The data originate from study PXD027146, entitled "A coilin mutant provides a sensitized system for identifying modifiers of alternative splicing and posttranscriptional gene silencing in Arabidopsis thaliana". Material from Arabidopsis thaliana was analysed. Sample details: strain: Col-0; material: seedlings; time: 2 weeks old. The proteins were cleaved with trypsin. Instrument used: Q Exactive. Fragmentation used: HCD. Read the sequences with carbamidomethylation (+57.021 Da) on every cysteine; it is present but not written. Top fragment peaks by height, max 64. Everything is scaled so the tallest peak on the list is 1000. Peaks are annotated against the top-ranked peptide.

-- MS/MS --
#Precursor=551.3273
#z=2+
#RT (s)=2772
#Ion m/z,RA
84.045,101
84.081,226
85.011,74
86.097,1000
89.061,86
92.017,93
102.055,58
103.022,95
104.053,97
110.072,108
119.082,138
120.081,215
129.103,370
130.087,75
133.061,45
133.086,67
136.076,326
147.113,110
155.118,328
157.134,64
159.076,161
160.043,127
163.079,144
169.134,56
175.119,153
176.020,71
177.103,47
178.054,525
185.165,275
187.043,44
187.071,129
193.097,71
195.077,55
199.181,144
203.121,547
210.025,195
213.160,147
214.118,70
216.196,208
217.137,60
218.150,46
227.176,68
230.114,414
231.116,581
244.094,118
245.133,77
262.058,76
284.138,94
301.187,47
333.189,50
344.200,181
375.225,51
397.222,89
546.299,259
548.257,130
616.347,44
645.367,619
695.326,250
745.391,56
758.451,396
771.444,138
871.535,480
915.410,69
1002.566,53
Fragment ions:
imm L/I: 86.097
imm M: 104.053
y1: 175.119
a2: 203.121
b2: 231.116
y3: 333.189
b3: 344.200
y5: 546.299
y6: 645.367
y7: 758.451
y8: 871.535
Possible peptides:
  VMLIVNVASR (prob. 99%)
PTMs: none
Explained intensity: 39%
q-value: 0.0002
Observed mass: 1100.640 Da
Residues the ladder does not order: V1-M2, N6-V7, A8-S9